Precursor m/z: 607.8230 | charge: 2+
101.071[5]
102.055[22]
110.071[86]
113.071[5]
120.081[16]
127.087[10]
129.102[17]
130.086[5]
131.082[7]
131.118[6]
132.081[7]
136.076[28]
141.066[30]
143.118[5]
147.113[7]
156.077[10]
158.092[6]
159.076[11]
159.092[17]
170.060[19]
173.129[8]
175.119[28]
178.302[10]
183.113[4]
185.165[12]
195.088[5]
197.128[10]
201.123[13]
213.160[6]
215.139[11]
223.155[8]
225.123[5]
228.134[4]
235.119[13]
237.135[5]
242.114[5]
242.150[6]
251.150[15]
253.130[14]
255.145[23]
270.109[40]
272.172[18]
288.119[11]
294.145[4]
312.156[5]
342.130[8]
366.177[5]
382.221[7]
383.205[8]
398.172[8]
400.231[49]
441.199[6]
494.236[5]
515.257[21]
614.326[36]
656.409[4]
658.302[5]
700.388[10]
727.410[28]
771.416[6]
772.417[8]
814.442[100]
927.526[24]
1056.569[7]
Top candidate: GTEISLVDQPR
Probability correct: 99%
Mods: none; Chemical formula: C51H87N15O19; Calculated monoisotopic mass: 1213.6303 Da; Error: +1.0 ppm; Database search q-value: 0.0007; Protein: Nidogen (O3P69_001683, A0AAW0V3S5); Location: 663-673; Precursor neutral mass: 1213.631 Da
Fragment assignments:
101.071 → Imm-Q
102.055 → Imm-E
131.082 → a2
141.066 → b2-H2O
158.092 → y1-NH3
159.076 → b2
173.129 → int. IS-CO
175.119 → y1
183.113 → int. IS-H2O
185.165 → int. LV-CO
201.123 → int. IS
213.160 → int. LV
255.145 → y2-NH3
270.109 → b3-H2O
272.172 → y2
288.119 → b3
382.221 → y3-H2O
383.205 → y3-NH3
400.231 → y3
515.257 → y4
614.326 → y5
700.388 → b7
727.410 → y6
814.442 → y7
927.526 → y8
1056.569 → y9

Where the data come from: Species: Scylla paramamosain. The digest was prepared with trypsin. MS/MS on Orbitrap Fusion Lumos, fragmentation by HCD.